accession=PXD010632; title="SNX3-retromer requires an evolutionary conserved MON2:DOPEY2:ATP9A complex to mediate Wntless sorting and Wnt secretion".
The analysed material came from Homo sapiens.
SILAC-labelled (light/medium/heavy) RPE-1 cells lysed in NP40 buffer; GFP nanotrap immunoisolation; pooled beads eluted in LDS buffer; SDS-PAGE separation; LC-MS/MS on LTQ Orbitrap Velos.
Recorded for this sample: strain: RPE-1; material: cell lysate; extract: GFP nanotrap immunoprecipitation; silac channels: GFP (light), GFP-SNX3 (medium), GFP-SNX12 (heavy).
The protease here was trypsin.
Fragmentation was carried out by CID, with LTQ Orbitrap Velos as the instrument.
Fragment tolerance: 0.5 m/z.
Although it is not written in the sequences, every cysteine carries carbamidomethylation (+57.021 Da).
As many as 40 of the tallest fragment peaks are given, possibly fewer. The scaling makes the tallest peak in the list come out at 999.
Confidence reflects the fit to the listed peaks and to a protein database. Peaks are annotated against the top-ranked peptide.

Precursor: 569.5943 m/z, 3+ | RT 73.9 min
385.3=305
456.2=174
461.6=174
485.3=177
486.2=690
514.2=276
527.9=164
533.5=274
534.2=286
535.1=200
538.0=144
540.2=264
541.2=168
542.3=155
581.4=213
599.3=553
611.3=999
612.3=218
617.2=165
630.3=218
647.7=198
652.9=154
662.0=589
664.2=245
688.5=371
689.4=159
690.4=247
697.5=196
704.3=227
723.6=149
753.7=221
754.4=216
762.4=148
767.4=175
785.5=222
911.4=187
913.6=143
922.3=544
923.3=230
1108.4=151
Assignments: 385.3 -> y3 +AER[Label:13C(6)15N(4)], 486.2 -> y4 +T, 599.3 -> y5 +L, 664.2 -> b6, 922.3 -> b8 +EE, 461.6 -> b8(2+), 1108.4 -> b9 +W, 611.3 -> b10(2+) +L, 662.0 -> b11(2+) +T, 697.5 -> b12(2+) +A, 652.9 -> b11-H2O(2+), 785.5 -> y13(2+) or y6, 923.3 -> b8 M+1
Leading candidate: HGNPEEEEWLTAER[Label:13C(6)15N(4)] - confident, 99%
Mods: a heavy SILAC label on R14 | Precursor error: +2.3 ppm | Intensity explained: 48% | Protein: Ubiquitin carboxyl-terminal hydrolase 9X (USP9X, Q93008) | Protein's organism: Homo sapiens | Order not shown by the fragments: H1-E6, E13-R14